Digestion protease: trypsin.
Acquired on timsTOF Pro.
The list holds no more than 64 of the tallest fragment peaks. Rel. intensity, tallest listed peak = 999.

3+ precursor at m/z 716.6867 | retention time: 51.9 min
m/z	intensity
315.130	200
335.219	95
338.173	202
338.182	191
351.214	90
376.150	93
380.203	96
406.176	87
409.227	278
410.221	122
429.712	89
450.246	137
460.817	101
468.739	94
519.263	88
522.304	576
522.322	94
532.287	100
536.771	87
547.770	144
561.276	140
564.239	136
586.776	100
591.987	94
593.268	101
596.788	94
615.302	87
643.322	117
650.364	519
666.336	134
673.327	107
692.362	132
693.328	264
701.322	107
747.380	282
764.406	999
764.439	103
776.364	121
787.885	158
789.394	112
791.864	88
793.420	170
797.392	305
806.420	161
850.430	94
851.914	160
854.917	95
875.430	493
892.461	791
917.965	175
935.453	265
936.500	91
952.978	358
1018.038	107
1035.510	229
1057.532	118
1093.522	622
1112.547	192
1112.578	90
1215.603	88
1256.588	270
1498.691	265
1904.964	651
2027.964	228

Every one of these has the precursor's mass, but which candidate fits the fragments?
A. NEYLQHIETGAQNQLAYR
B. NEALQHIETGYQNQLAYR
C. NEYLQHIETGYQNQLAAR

The peptide is NEALQHIETGYQNQLAYR (B). The b and y ions that match come to 10 for A, 15 for B and 2 for C.

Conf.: firm
Ion assignments:
mz,ion
764.406,y6
892.461,y7
1904.964,y16
1093.522,b10
522.304,y4
650.364,y5
875.430,y7-NH3
952.978,y16²⁺
747.380,y6-NH3
1256.588,b11
935.453,b8
1498.691,b13
693.328,b6
315.130,b3
1112.547,y9
338.182,y2
806.420,b7
851.914,y14-H2O²⁺
787.885,y13-H2O²⁺
450.246,int(ALQH)
789.394,b7-NH3